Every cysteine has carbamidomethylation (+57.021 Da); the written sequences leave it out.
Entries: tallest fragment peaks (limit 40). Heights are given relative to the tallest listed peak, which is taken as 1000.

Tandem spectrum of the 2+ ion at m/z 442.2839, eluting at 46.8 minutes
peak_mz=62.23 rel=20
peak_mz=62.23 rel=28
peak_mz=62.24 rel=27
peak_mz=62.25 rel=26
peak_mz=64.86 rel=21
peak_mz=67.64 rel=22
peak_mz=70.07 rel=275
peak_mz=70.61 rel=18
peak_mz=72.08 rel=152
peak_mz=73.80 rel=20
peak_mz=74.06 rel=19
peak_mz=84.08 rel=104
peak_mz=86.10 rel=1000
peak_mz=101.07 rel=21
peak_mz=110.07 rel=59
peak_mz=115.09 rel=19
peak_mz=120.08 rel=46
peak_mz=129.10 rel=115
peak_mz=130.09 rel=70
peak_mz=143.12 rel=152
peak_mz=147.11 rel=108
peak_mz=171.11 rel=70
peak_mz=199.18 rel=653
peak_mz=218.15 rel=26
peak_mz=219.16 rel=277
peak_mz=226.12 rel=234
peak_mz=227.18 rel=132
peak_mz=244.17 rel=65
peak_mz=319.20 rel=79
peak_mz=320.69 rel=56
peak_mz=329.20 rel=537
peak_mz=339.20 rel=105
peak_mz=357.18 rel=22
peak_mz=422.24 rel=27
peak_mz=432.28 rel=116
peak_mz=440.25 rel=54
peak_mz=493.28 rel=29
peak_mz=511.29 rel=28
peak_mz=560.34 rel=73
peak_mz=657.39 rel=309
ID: LLPQLTAK
Confidence in the match: confident
Modified residues: none; Molecular formula: C41H74N10O11; Theoretical neutral mass: 882.5539 Da; Error: -0.7 ppm; Share of listed intensity explained: 79%; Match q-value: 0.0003; Source protein: MIP25881p (Dmel\CG6280, A1Z9H0); Protein's organism: Drosophila melanogaster; Neutral mass: 882.553 Da; Order taken from the database: none
Peak labels: 70.07 = P immonium, 74.06 = T immonium, 84.08 = K-NH3 immonium, 86.10 = L/I immonium, 101.07 = Q immonium, 129.10 = y(1)-H2O, 130.09 = y(1)-NH3, 147.11 = y(1), 199.18 = a(2), 218.15 = y(2), 226.12 = int. PQ, 227.18 = b(2), 319.20 = y(3), 320.69 = y(6)-NH3++, 329.20 = y(6)++, 339.20 = int. LPQ, 432.28 = y(4), 440.25 = int. PQLT, 511.29 = int. PQLTA, 560.34 = y(5), 657.39 = y(6)

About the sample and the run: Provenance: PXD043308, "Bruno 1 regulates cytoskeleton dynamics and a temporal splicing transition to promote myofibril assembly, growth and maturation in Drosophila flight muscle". Taxonomy: Drosophila melanogaster. Experimental condition: material: flight muscle. The peptides come from proteins digested with trypsin. Instrument: Q Exactive HF, HCD.